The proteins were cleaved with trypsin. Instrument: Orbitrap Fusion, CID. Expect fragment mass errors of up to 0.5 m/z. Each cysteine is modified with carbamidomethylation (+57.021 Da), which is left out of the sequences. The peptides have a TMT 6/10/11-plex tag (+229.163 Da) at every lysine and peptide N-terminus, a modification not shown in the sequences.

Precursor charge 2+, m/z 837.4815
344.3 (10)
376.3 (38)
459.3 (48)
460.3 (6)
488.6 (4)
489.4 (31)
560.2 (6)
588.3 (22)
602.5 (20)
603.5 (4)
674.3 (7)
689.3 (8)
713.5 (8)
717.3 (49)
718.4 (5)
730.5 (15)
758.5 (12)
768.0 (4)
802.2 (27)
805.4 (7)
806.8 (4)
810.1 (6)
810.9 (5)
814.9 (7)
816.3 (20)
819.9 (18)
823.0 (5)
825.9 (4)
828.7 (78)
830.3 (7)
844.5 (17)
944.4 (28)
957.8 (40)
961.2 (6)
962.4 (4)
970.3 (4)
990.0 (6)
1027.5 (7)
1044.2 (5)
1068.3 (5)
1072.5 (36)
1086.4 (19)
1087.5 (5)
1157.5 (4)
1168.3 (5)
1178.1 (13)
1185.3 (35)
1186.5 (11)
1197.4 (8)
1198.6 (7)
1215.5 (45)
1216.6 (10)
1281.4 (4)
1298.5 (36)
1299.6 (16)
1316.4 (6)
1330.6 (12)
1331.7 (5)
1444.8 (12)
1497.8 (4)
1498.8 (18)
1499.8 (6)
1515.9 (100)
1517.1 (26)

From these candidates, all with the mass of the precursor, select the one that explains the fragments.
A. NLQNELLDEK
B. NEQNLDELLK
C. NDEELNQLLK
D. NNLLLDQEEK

C, NDEELNQLLK.

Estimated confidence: almost certain
What each peak is: 344.3 -> b1 | 376.3 -> y1 | 459.3 -> b2 | 460.3 -> b2 iso1 | 489.4 -> y2 | 560.2 -> a3 | 588.3 -> b3 | 602.5 -> y3 | 603.5 -> y3 iso1 | 689.3 -> a4 | 713.5 -> y4-NH3 | 717.3 -> b4 | 718.4 -> b4 iso1 | 730.5 -> y4 | 828.7 -> prec-H2O(2+) | 830.3 -> b5 | 844.5 -> y5 | 944.4 -> b6 | 957.8 -> y6 | 1072.5 -> b7 | 1086.4 -> y7 | 1087.5 -> y7 iso1 | 1157.5 -> a8 | 1185.3 -> b8 | 1186.5 -> b8 iso1 | 1215.5 -> y8 | 1216.6 -> y8 iso1 | 1298.5 -> b9 | 1299.6 -> b9 iso1 | 1330.6 -> y9 | 1331.7 -> y9 iso1